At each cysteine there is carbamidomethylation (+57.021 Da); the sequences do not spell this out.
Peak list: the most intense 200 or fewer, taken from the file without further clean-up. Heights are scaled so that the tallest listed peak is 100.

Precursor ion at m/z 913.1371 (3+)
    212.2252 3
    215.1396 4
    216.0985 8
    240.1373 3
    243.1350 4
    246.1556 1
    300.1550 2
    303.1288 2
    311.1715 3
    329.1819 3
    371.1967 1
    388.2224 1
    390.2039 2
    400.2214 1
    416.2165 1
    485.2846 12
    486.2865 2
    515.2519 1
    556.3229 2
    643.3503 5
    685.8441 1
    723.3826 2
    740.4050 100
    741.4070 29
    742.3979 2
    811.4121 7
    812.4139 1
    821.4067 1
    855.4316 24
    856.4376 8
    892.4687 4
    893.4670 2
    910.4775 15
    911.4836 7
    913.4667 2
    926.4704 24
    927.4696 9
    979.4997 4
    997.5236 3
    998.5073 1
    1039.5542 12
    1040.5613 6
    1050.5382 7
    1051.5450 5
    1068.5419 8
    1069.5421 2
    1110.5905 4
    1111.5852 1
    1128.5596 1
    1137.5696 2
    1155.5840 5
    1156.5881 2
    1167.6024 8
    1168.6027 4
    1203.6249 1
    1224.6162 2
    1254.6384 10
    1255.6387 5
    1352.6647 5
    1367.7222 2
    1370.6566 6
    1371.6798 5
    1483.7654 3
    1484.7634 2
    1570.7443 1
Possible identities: {"ELFAAAHAVSASSQLSGALADPSAPAAAR": "very high"}
Monoisotopic mass: 2736.3831 Da; Precursor error: +2.3 ppm; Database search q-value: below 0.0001; Observed mass: 2736.389 Da; Order taken from the database: E1-L2, A4-A8, S13-Q14, P25-A27, A28-R29
Annotated peaks:
215.1396: a2
216.0985: SQ internal
243.1350: b2
246.1556: y2
300.1550: LAD internal
303.1288: SSQ internal
311.1715: APAA internal
329.1819: SQL internal
371.1967: y4-NH3
390.2039: b3
416.2165: SSQL internal
485.2846: y5
486.2865: y5 iso1
556.3229: y6
643.3503: y7
685.8441: b14^2+
723.3826: y8-NH3
740.4050: y8
741.4070: y8 iso1
811.4121: b8
812.4139: b8 iso1
855.4316: y9
856.4376: y9 iso1
892.4687: b9-H2O
893.4670: b9-H2O iso1
910.4775: b9
911.4836: b9 iso1
926.4704: y10
927.4696: y10 iso1
979.4997: b10-H2O
997.5236: b10
1039.5542: y11
1040.5613: y11 iso1
1050.5382: b11-H2O
1051.5450: b11-H2O iso1
1068.5419: b11
1069.5421: b11 iso1
1110.5905: y12
1111.5852: y12 iso1
1137.5696: b12-H2O
1155.5840: b12
1156.5881: b12 iso1
1167.6024: y13
1168.6027: y13 iso1
1224.6162: b13-H2O
1254.6384: y14
1255.6387: y14 iso1
1352.6647: b14-H2O
1367.7222: y15
1370.6566: b14
1483.7654: b15
1484.7634: b15 iso1

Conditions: Derived from Microbacterium sp. Sample conditions: strain: Viu2A. Proteins were subjected to digestion with trypsin. The mass spectrometer used for acquisition was Q Exactive HF.